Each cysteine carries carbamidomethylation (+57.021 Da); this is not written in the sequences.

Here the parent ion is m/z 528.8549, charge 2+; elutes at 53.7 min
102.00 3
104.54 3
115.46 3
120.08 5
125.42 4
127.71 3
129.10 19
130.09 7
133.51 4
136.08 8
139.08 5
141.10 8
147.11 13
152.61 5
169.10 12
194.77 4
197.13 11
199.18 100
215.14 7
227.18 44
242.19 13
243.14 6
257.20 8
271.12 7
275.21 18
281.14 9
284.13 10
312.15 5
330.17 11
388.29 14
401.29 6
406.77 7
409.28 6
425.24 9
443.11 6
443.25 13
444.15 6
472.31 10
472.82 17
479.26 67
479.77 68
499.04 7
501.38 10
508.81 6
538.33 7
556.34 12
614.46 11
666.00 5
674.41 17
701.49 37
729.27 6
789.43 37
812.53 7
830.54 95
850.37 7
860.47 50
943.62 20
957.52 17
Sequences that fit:
1) LLESLILKK 0.99
Modified residues: none
Calculated mass: 1055.6954 Da
Precursor mass error: -0.2 ppm
Measured neutral mass: 1055.695 Da
Labelled peaks:
mz,ion
129.10,y1-H2O
130.09,y1-NH3
147.11,y1
199.18,a2
215.14,int LE-CO
227.18,b2
242.19,int LK
243.14,int LE
257.20,y2-H2O
275.21,y2
312.15,int LES-H2O
330.17,int LES
388.29,y3
406.77,y7-H2O(2+)
425.24,b4-H2O
443.25,b4
472.31,y8(2+)
501.38,y4
538.33,b5-H2O
556.34,b5
614.46,y5
701.49,y6
812.53,y7-H2O
830.54,y7
943.62,y8

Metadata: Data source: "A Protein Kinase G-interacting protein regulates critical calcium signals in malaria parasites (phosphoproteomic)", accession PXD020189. Sample: Plasmodium berghei ANKA. Conditions of this sample: strain: ANKA. Peptides were produced with trypsin as the protease. The mass spectrometer used for acquisition was Orbitrap Fusion Lumos.